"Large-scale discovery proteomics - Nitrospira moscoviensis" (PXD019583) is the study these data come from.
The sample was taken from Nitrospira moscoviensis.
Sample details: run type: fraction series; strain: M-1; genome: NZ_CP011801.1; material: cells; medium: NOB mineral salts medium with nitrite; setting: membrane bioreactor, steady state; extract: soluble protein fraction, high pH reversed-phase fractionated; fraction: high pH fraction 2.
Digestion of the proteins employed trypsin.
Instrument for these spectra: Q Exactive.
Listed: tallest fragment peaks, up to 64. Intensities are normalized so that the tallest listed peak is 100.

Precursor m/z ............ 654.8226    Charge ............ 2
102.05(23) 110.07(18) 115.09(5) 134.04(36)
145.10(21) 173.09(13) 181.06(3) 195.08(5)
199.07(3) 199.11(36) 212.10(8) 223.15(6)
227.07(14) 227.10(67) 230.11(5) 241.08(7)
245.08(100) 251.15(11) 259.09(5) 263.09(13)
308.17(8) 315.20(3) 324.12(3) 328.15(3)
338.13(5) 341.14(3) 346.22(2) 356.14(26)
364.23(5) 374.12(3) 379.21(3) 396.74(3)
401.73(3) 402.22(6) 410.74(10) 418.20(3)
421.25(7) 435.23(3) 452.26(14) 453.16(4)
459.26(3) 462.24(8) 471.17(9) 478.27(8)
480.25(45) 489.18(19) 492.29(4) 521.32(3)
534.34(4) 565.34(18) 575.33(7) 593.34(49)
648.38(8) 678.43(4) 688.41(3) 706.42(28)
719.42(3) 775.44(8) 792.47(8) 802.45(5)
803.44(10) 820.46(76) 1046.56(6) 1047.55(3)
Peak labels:
134.04,y1
263.09,y2
489.18,y4
173.09,b2
230.11,b3
480.25,b5
593.34,b6
706.42,b7
820.46,b8
410.74,b8^2+
459.26,b9^2+
1046.56,b10
245.08,y2-18
374.12,y3-18
471.17,y4-18
212.10,b3-18
462.24,b5-18
575.33,b6-18
688.41,b7-18
802.45,b8-18
803.44,b8-17
401.73,b8-18^2+
402.22,b8-17^2+
145.10,a2
452.26,a5
565.34,a6
678.43,a7
792.47,a8
199.11,PE-28 internal
223.15,LH-28 internal
227.10,PE internal
241.08,EE-18 internal
251.15,LH internal
259.09,EE internal
308.17,GLH internal
338.13,PEE-18 internal
341.14,NPE internal
356.14,PEE internal
364.23,LHI internal
379.21,AGLH internal
421.25,GLHI internal
478.27,HIIN internal
102.05,imm. E
110.07,imm. H
Peptide: TAGLHIINPEED
Confidence: 0.99
PTMs: none
Share of listed intensity explained: 90%
Bonds covered: 9 of 11
From protein: PIN domain-containing protein (NITMOv2_3173, A0A0K2GG26)
Residues: 136-147